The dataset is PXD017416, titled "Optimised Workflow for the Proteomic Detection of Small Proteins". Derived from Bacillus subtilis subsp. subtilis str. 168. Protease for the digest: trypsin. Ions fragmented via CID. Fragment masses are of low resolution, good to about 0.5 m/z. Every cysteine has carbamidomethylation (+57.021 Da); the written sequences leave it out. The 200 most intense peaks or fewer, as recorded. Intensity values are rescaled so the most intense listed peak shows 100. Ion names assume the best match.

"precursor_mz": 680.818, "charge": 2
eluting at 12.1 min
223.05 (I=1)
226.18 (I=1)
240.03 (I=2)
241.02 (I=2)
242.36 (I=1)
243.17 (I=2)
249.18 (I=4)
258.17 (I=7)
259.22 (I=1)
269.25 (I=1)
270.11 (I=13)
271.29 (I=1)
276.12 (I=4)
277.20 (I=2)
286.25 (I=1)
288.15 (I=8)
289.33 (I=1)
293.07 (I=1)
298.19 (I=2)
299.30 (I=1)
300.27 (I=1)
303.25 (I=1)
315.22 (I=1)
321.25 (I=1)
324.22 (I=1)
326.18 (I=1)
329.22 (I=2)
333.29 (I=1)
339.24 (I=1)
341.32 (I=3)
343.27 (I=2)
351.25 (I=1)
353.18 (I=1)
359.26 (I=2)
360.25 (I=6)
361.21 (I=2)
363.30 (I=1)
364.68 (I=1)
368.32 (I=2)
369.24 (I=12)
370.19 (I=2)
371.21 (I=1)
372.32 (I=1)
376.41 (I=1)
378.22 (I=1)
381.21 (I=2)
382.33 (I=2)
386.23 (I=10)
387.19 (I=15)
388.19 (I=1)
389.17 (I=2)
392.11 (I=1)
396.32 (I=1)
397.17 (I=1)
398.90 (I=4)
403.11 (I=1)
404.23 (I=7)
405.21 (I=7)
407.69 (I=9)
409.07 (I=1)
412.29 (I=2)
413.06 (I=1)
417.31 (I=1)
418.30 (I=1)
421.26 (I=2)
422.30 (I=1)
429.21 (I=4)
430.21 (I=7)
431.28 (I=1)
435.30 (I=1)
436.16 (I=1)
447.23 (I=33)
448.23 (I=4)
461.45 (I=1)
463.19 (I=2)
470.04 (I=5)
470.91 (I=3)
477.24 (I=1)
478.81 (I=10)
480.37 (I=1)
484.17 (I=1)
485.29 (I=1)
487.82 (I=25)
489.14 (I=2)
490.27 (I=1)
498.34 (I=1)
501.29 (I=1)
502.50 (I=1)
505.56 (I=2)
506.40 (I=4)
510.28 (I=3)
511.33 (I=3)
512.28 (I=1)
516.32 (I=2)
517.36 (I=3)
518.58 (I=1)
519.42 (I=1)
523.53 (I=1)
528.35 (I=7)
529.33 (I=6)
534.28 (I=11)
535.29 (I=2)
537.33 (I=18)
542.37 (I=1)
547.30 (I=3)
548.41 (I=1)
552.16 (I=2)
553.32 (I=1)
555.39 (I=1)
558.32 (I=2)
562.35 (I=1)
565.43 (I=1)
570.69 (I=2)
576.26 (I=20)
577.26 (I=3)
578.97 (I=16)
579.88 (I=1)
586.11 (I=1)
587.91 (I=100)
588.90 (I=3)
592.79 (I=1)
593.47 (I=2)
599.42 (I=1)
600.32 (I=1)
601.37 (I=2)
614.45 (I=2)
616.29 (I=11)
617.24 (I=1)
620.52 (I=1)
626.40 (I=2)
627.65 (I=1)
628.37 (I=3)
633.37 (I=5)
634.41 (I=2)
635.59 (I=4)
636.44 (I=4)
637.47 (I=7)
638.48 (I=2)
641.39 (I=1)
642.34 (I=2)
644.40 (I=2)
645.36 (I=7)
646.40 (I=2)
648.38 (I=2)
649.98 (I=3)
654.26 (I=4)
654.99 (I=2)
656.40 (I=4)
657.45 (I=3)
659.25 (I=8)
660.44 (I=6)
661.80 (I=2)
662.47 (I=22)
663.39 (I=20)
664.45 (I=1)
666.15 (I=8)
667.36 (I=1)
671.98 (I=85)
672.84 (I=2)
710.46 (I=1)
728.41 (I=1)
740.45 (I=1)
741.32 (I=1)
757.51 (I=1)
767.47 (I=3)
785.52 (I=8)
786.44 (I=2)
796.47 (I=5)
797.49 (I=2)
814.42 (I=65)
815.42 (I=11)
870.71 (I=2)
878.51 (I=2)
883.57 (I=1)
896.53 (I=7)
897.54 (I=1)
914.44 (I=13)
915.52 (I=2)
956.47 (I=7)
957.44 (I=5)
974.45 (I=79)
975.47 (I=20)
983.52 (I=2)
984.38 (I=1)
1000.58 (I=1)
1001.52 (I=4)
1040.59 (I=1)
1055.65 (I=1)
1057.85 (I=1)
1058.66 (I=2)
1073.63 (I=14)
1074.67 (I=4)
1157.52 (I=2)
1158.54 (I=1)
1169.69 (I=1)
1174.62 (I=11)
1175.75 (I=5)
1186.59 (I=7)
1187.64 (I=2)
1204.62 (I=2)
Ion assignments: 270.11 b(3)-H2O | 288.15 b(3) | 360.25 y(3) | 369.24 b(4)-H2O | 370.19 b(4)-H2O iso1 | 387.19 b(4) | 388.19 b(4) iso1 | 407.69 y(7)++ | 429.21 y(4)-H2O | 430.21 y(4)-NH3 | 431.28 y(4)-NH3 iso1 | 447.23 y(4) | 448.23 y(4) iso1 | 478.81 y(8)-H2O++ | 487.82 y(8)++ | 537.33 y(9)++ | 547.30 b(5) | 548.41 b(5) iso1 | 576.26 y(5) | 577.26 y(5) iso1 | 578.97 y(10)-H2O++ | 587.91 y(10)++ | 656.40 a(6) | 659.25 y(6)-H2O | 671.98 p-H2O++ | 767.47 b(7)-H2O | 785.52 b(7) | 786.44 b(7) iso1 | 796.47 y(7)-H2O | 797.49 y(7)-H2O iso1 | 814.42 y(7) | 815.42 y(7) iso1 | 914.44 b(8) | 915.52 b(8) iso1 | 956.47 y(8)-H2O | 974.45 y(8) | 975.47 y(8) iso1 | 983.52 b(9)-H2O | 984.38 b(9)-H2O iso1 | 1001.52 b(9) | 1073.63 y(9) | 1074.67 y(9) iso1 | 1174.62 y(10) | 1175.75 y(10) iso1 | 1186.59 b(11) | 1187.64 b(11) iso1
Peptide call: SVTVCHTESGQR (0.99)
Modifications: only the fixed ones | Intensity explained: 65% | Backbone bonds with an ion: 8 of 11 | Protein match: Ferredoxin--NADP reductase 1 (ycgT, O31475) | Protein positions: 225-236 | Species: Bacillus subtilis | Stretches of unproven order: S1-V2, H6-T7, G10-Q11